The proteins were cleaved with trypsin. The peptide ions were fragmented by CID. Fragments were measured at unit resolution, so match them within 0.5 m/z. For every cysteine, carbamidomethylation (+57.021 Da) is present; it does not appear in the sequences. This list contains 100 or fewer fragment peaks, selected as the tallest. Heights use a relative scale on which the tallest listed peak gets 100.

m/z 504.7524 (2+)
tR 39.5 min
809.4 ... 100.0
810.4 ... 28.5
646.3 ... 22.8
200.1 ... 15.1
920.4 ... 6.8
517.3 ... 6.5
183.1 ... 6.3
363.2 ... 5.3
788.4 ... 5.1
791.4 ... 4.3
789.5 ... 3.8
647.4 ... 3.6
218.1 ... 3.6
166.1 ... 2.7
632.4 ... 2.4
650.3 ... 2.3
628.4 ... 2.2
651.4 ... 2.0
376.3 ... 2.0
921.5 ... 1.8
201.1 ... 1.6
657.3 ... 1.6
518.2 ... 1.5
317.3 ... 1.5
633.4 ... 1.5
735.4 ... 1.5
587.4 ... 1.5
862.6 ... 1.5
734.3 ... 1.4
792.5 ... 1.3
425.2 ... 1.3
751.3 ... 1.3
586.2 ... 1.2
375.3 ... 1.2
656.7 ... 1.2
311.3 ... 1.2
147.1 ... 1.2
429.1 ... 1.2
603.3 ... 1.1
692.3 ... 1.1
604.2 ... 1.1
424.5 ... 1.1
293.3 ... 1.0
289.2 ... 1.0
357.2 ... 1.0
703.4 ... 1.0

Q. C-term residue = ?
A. Lysine (K)

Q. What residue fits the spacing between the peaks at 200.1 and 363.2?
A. The match is tyrosine (Y): gap 163.1, residue mass 163.1.

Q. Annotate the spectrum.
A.
- y7, 809.4
- y7 M+1, 810.4
- y6, 646.3
- b2, 200.1
- y8-NH3, 920.4
- y5, 517.3
- b2-NH3, 183.1
- b3, 363.2
- y6 M+1, 647.4
- y2, 218.1
- y6-H2O, 628.4
- y8-NH3 M+1, 921.5
- y5 M+1, 518.2

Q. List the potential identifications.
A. AQYEEAVAK
Probability correct: 0.99

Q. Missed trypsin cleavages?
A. No.